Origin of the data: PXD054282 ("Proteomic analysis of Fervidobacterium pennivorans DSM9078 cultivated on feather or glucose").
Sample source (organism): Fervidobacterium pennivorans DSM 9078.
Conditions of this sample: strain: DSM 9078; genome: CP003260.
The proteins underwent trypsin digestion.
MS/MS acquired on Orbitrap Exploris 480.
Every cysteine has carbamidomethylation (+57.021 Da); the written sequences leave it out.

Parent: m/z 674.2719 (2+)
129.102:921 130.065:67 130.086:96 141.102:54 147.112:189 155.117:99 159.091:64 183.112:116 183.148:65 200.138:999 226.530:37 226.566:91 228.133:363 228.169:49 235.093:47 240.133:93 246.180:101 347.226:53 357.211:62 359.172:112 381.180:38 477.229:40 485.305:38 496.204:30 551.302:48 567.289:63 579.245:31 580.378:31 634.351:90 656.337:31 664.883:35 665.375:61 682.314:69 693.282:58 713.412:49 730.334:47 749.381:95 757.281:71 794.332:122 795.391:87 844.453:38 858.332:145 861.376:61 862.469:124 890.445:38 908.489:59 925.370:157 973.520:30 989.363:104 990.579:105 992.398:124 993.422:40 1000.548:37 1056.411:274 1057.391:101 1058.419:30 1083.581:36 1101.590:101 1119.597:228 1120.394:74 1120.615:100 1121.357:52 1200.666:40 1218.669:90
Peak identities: 147.11: y1, 381.18: y3, 496.20: y4, 757.28: y6, 858.33: y7, 989.36: y8, 1120.39: y9, 228.13: b2, 359.17: b3, 129.10: y1-H2O, 130.09: y1-NH3, 579.25: y5-CH4SO, 693.28: y6-CH4SO, 794.33: y7-CH4SO, 925.37: y8-CH4SO, 1056.41: y9-CH4SO, 200.14: a2
Proposed sequence: NIMMTNM[Oxidation]DM[Oxidation]SK [near certain]
PTMs: oxidation on M7 and oxidation on M9
Calculated mass: 1346.5339 Da
Intensity explained: 54%
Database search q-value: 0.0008
Source protein: Flagellin (Ferpe_1849, H9UEF6)
Species: Fervidobacterium pennivorans